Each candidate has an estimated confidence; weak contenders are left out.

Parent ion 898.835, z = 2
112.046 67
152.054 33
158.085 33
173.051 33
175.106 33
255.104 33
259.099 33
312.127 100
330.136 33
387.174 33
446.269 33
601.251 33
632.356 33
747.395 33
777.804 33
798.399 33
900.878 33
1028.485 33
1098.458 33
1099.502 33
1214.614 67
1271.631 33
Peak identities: 446.269 y4; 259.099 b4; 330.136 b5; 601.251 b8; 777.804 y16-H3PO4^2+; 312.127 b5-H2O
Assignment: GSGGAGDVS[Phospho]DS[Phospho]DGESALR, moderate, 65% / GSGGAGDVS[Phospho]DSDGES[Phospho]ALR, very weak, 10% / GSGGAGDVSDS[Phospho]DGES[Phospho]ALR, very weak, 5% / something else, very weak, 20%
Neutral mass: 1795.655 Da

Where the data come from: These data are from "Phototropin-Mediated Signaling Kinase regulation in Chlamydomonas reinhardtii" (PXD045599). Species: Chlamydomonas reinhardtii. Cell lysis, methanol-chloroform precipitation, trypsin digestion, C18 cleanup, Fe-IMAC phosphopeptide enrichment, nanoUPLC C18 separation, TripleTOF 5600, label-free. For digestion, trypsin was used. MS/MS acquired on TripleTOF 5600.